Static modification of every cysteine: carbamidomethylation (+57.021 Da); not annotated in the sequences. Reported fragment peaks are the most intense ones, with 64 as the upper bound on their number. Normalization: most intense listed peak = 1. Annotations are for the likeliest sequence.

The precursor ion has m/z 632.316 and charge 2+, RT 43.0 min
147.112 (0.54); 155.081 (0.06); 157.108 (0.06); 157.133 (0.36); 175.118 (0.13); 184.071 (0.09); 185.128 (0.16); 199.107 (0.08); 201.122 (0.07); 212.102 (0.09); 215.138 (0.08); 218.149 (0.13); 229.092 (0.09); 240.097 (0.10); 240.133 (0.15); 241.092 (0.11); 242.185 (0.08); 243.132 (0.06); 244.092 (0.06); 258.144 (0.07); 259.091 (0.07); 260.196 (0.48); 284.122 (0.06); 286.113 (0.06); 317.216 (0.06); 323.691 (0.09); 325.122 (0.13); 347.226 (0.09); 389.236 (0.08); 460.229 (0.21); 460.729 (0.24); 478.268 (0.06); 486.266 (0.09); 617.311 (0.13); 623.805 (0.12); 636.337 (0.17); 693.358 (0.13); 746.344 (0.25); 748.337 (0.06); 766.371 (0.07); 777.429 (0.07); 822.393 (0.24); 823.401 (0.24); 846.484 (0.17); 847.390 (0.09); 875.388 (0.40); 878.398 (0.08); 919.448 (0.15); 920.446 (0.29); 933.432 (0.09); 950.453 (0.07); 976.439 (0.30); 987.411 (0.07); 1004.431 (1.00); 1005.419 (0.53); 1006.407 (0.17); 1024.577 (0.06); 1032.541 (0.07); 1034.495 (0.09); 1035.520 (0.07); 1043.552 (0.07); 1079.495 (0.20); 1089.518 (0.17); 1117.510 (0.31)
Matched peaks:
147.11	y1 +K
260.20	y2 +L
347.23	y3 +S
478.27	y4 +M
693.36	y6 +SQ
822.39	y7 +E
950.45	y8 +Q
1079.50	y9 +E
185.13	b2 +AI
1004.43	b9
1117.51	b10 +L
242.19	y2-18
933.43	y8-17
987.41	b9-17
157.13	a2
976.44	a9
1089.52	a10
623.81	precursor-17^2
823.40	y7 isotope
Putative peptide: AIEQESQMSLK
Probability: 98%
Modifications: none; Theoretical neutral mass: 1262.6177 Da; Bonds covered: 8 of 10; Protein match: PMS1 protein homolog 1 (PMS1, P54277); Residues: 638-648; Taxon: Homo sapiens; Order taken from the database: A1-I2, S6-Q7
Apparently also in the isolation window: RISEMEEELK, charge 2, m/z 632.32; its peaks: y3 389.24, b4 486.27, b6 746.34, b7 875.39

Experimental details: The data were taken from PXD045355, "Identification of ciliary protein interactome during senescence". The sample was sourced from Homo sapiens. Conditions of this sample: strain: RPTEC/TERT1; material: renal proximal tubular epithelial cells; genotype: APEX2 only; extract: streptavidin enrichment of biotinylated proteins. Protein digestion was performed with trypsin. Acquisition instrument: Q Exactive.